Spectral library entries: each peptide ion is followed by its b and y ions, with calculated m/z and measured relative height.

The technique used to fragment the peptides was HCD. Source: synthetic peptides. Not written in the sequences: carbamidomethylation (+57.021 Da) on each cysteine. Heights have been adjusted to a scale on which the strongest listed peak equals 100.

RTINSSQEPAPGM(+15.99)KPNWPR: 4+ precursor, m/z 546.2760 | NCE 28
1) 272.172 = 3 (y2)
2) 286.661 = 1 (b5^2)
3) 330.177 = 2 (b6^2)
4) 366.855 = 14 (y9^3)
5) 371.240 = 5 (b3)
6) 394.206 = 2 (b7^2)
7) 422.885 = 21 (y11^3)
8) 458.728 = 10 (b8^2)
9) 485.283 = 10 (b4)
10) 501.253 = 3 (y8^2)
11) 507.254 = 2 (b9^2)
12) 542.773 = 2 (b10^2)
13) 549.779 = 100 (y9^2)
14) 572.315 = 15 (b5)
15) 585.298 = 12 (y10^2)
16) 633.824 = 91 (y11^2)
17) 642.316 = 5 (y17^3)
18) 659.347 = 20 (b6)
19) 669.347 = 9 (y5)
20) 698.346 = 7 (y12^2)
21) 762.375 = 3 (y13^2)
22) 787.406 = 20 (b7)
23) 797.442 = 1 (y6)
24) 916.448 = 22 (b8)
25) 1098.551 = 3 (y9)

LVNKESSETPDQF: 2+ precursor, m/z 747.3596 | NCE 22
1) 166.086 = 3 (y1)
2) 213.160 = 15 (b2)
3) 294.145 = 14 (y2)
4) 327.203 = 5 (b3)
5) 409.172 = 3 (y3)
6) 455.298 = 5 (b4)
7) 494.751 = 1 (b9^2)
8) 506.225 = 100 (y4)
9) 543.277 = 1 (b10^2)
10) 584.340 = 7 (b5)
11) 600.791 = 6 (b11^2)
12) 607.272 = 43 (y5)
13) 641.283 = 8 (y11^2)
14) 664.820 = 38 (b12^2)
15) 671.372 = 14 (b6)
16) 690.818 = 2 (y12^2)
17) 736.315 = 3 (y6)
18) 758.404 = 4 (b7)
19) 823.347 = 6 (y7)
20) 887.447 = 30 (b8)
21) 910.379 = 4 (y8)
22) 988.495 = 67 (b9)
23) 1039.422 = 2 (y9)
24) 1167.516 = 2 (y10)
25) 1200.574 = 10 (b11)
26) 1281.559 = 10 (y11)
27) 1328.633 = 2 (b12)

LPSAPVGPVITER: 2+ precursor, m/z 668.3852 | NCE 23
1) 369.213 = 50 (b4)
2) 484.282 = 40 (y9^2)
3) 611.843 = 60 (y12^2)
4) 771.436 = 20 (y7)
5) 967.557 = 100 (y9)
6) 1125.626 = 20 (y11)

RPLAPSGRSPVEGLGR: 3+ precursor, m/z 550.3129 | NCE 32
1) 175.119 = 12 (y1)
2) 232.140 = 2 (y2)
3) 364.208 = 9 (y7^2)
4) 367.245 = 3 (b3)
5) 402.246 = 26 (y4)
6) 407.725 = 3 (y8^2)
7) 418.248 = 27 (b8^2)
8) 438.282 = 10 (b4)
9) 461.764 = 15 (b9^2)
10) 514.286 = 6 (y10^2)
11) 531.289 = 26 (y5)
12) 559.825 = 6 (b11^2)
13) 606.328 = 17 (y12^2)
14) 622.367 = 3 (b6)
15) 624.346 = 29 (b12^2)
16) 630.357 = 6 (y6)
17) 641.847 = 14 (y13^2)
18) 652.857 = 18 (b13^2)
19) 679.389 = 4 (b7)
20) 698.389 = 10 (y14^2)
21) 709.399 = 16 (b14^2)
22) 727.410 = 29 (y7)
23) 737.910 = 22 (b15^2)
24) 746.915 = 100 (y15^2)
25) 814.442 = 15 (y8)

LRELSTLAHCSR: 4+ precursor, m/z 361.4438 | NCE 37
1) 175.119 = 47 (y1)
2) 200.121 = 6 (b3^2)
3) 262.151 = 25 (y2)
4) 270.192 = 57 (b2)
5) 280.124 = 87 (y4^2)
6) 315.642 = 30 (y5^2)
7) 372.185 = 7 (y6^2)
8) 399.235 = 72 (b3)
9) 422.182 = 100 (y3)
10) 422.708 = 2 (y7^2)
11) 512.319 = 14 (b4)
12) 559.241 = 72 (y4)
13) 599.351 = 5 (b5)
14) 630.278 = 87 (y5)
15) 700.399 = 2 (b6)
16) 743.362 = 17 (y6)

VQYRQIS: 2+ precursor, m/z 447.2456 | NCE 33
1) 228.134 = 21 (b2)
2) 391.198 = 4 (b3)
3) 503.294 = 23 (y4)
4) 666.357 = 100 (y5)
5) 794.416 = 16 (y6)

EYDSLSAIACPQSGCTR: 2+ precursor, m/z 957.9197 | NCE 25
1) 175.119 = 2 (y1)
2) 276.167 = 2 (y2)
3) 293.113 = 2 (b2)
4) 408.140 = 3 (b3)
5) 493.219 = 5 (y4)
6) 495.172 = 3 (b4)
7) 580.251 = 12 (y5)
8) 608.256 = 5 (b5)
9) 695.288 = 3 (b6)
10) 766.325 = 11 (b7)
11) 805.362 = 77 (y7)
12) 879.409 = 11 (b8)
13) 965.393 = 63 (y8)
14) 1036.430 = 100 (y9)
15) 1110.477 = 5 (b10)
16) 1149.514 = 39 (y10)
17) 1220.551 = 27 (y11)
18) 1307.583 = 48 (y12)
19) 1420.667 = 6 (y13)
20) 1507.699 = 2 (y14)
21) 1622.726 = 2 (y15)

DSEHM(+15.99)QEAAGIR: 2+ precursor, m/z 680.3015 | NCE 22
1) 175.119 = 21 (y1)
2) 288.203 = 2 (y2)
3) 345.224 = 16 (y3)
4) 416.262 = 15 (y4)
5) 469.168 = 29 (b4)
6) 487.299 = 22 (y5)
7) 514.751 = 98 (y9^2)
8) 579.272 = 28 (y10^2)
9) 616.203 = 20 (b5)
10) 616.341 = 13 (y6)
11) 622.788 = 100 (y11^2)
12) 744.262 = 7 (b6)
13) 744.400 = 26 (y7)
14) 873.304 = 15 (b7)
15) 891.435 = 34 (y8)
16) 944.341 = 8 (b8)
17) 1015.379 = 16 (b9)
18) 1185.484 = 17 (b11)

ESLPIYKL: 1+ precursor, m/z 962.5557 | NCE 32
1) 217.082 = 9 (b2)
2) 260.197 = 50 (y2)
3) 330.166 = 15 (b3)
4) 423.260 = 61 (y3)
5) 427.219 = 30 (b4)
6) 536.344 = 6 (y4)
7) 540.303 = 17 (b5)
8) 633.397 = 100 (y5)
9) 703.366 = 7 (b6)
10) 746.481 = 9 (y6)

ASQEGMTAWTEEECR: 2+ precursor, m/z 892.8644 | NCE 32
1) 159.076 = 6 (b2)
2) 175.119 = 14 (y1)
3) 287.135 = 11 (b3)
4) 335.150 = 29 (y2)
5) 416.178 = 9 (b4)
6) 464.192 = 22 (y3)
7) 473.199 = 7 (b5)
8) 505.206 = 2 (y7^2)
9) 593.235 = 29 (y4)
10) 604.240 = 4 (b6)
11) 705.287 = 6 (b7)
12) 722.277 = 24 (y5)
13) 776.324 = 5 (b8)
14) 823.325 = 77 (y6)
15) 962.404 = 1 (b9)
16) 1009.404 = 100 (y7)
17) 1080.442 = 71 (y8)
18) 1181.489 = 90 (y9)
19) 1312.530 = 22 (y10)
20) 1369.551 = 63 (y11)
21) 1498.594 = 26 (y12)

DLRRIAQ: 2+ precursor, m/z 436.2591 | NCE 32
1) 147.076 = 16 (y1)
2) 218.114 = 6 (y2)
3) 271.164 = 5 (b4^2)
4) 322.204 = 3 (y5^2)
5) 327.706 = 4 (b5^2)
6) 363.224 = 7 (b6^2)
7) 378.746 = 100 (y6^2)
8) 487.299 = 4 (y4)

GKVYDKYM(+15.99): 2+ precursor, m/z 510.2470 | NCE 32
1) 166.053 = 17 (y1)
2) 186.124 = 100 (b2)
3) 285.192 = 35 (b3)
4) 329.117 = 22 (y2)
5) 448.255 = 4 (b4)
6) 457.212 = 25 (y3)
7) 481.736 = 7 (y7^2)
8) 572.238 = 34 (y4)
9) 735.302 = 95 (y5)
10) 834.370 = 77 (y6)